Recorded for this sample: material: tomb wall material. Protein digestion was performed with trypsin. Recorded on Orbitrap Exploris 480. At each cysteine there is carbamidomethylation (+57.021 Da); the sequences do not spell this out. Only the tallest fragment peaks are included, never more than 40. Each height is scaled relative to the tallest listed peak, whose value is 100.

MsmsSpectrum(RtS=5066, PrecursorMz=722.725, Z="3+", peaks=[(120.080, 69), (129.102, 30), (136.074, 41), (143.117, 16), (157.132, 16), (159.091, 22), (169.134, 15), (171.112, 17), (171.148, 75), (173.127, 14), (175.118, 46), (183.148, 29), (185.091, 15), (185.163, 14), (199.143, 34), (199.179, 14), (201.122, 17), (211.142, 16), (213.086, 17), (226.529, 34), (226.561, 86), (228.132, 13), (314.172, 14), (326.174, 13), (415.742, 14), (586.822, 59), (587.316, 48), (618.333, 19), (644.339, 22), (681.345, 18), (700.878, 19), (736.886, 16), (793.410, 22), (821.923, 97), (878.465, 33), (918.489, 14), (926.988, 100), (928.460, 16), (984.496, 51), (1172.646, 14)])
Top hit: VVDPLGNAIDGLGDIETVGRR [very high, 99%]
Calculated mass: 2165.1440 Da
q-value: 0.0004
Neutral mass: 2165.153 Da
Order taken from the database: N7-A8, G11-D14, I15-R20
Assigned peaks: 143.117: int LG-28; 171.112: int LG; 171.148: a2; 173.127: int TV-28; 175.118: y1; 183.148: int PL-28; 185.091: int DP-28; 199.143: b2; 201.122: int TV; 211.142: int PL; 213.086: int DP; 228.132: int GLG; 314.172: b3; 415.742: y7^2; 586.822: y11^2; 618.333: y18^3; 644.339: y12^2; 700.878: y13^2; 793.410: y15^2; 821.923: y16^2; 878.465: y17^2; 918.489: y18-17^2; 926.988: y18^2; 984.496: y19^2; 1172.646: y11